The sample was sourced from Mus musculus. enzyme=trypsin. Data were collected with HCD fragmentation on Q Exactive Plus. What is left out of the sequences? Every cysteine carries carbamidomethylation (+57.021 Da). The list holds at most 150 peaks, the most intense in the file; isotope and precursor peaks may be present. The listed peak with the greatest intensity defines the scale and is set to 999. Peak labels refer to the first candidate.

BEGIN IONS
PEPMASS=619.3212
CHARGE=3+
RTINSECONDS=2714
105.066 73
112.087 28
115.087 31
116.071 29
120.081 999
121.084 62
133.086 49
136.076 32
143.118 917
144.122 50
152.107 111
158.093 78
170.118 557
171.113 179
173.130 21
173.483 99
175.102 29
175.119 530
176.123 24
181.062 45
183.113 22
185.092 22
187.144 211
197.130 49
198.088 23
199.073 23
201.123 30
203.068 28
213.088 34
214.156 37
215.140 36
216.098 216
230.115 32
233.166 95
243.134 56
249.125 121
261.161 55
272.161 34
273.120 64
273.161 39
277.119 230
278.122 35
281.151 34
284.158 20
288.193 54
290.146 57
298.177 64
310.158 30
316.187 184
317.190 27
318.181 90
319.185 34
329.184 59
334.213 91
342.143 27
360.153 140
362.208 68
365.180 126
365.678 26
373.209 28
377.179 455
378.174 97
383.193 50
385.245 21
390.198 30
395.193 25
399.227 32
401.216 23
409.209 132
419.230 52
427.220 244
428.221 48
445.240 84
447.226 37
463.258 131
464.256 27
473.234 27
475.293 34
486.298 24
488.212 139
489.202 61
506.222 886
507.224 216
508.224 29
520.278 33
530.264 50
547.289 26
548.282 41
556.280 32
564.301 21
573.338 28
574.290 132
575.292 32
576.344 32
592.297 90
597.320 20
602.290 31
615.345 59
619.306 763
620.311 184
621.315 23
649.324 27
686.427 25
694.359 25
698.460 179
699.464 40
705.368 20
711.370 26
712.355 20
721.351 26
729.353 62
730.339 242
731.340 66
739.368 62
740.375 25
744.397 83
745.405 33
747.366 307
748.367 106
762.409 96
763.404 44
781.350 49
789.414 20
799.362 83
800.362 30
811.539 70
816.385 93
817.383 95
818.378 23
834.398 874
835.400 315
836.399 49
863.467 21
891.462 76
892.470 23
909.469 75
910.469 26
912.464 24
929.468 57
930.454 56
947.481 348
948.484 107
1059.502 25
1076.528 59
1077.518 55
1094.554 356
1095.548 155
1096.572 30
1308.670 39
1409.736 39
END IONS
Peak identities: y1 +R = 175.119; y2 +D = 290.146; y3 +S = 377.179; y4 +E = 506.222; y5++ +I = 310.158; y6 +Q = 747.366; y7 +S = 834.398; y8 +L = 947.481; y9 +F = 1094.554; y10 +K[hydroxyisobutyryl] = 1308.670; y11 +T = 1409.736; y11++ = 705.368; b2 +GI = 171.113; b3 +F = 318.181; b4 +E = 447.226; b6 +TK[hydroxyisobutyryl] = 762.409; b7 +F = 909.469; y1-NH3 = 158.093; y2-NH3 = 273.120; y3-NH3 = 360.153; y4-H2O = 488.212; y4-NH3 = 489.202; y6-H2O = 729.353; y6-NH3 = 730.339; y6-H2O++ = 365.180; y7-H2O = 816.385; y8-H2O = 929.468; y8-NH3 = 930.454; y9-H2O = 1076.528; y9-NH3 = 1077.518; b5-H2O = 530.264; b6-H2O = 744.397; b7-H2O = 891.462; a2 = 143.118; a4 = 419.230; LS-CO internal = 173.130; LS-H2O internal = 183.113; SQ-H2O internal = 198.088; LS internal = 201.123; SD internal = 203.068; IE-CO internal = 215.140; SQ internal = 216.098; IF-CO internal = 233.166; IE internal = 243.134; FE-CO internal = 249.125; IF internal = 261.161; FE internal = 277.119; TK[hydroxyisobutyryl]-CO internal = 288.193; TK[hydroxyisobutyryl]-H2O internal = 298.177; TK[hydroxyisobutyryl] internal = 316.187; LSQ internal = 329.184; K[hydroxyisobutyryl]F-CO internal = 334.213; K[hydroxyisobutyryl]F internal = 362.208; TK[hydroxyisobutyryl]F internal = 463.258; K[hydroxyisobutyryl]FL internal = 475.293; TK[hydroxyisobutyryl]FL internal = 576.344; FETK[hydroxyisobutyryl] internal = 592.297; imm. R-NH3 = 112.087; imm. F = 120.081; imm. F isotope = 121.084; a2 isotope = 144.122; y1 isotope = 176.123; FE internal isotope = 278.122; TK[hydroxyisobutyryl] internal isotope = 317.190; b3 isotope = 319.185; y6-H2O++ isotope = 365.678; y4 isotope = 507.224; y4 2nd isotope = 508.224; y6-NH3 isotope = 731.340; b6-H2O isotope = 745.405; y6 isotope = 748.367; y7-H2O isotope = 817.383; y7 isotope = 835.400; y7 2nd isotope = 836.399; b7-H2O isotope = 892.470; b7 isotope = 910.469; y8 isotope = 948.484; y9 isotope = 1095.548
Rank 1: GIFETK[hydroxyisobutyryl]FLSQIESDR
Est. probability: 90%
Mods: hydroxyisobutyrylation on K6
Formula: C83H130N20O28
Intensity explained: 70%
Backbone bonds with an ion: 13 of 14
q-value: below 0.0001
Order taken from the database: G1-I2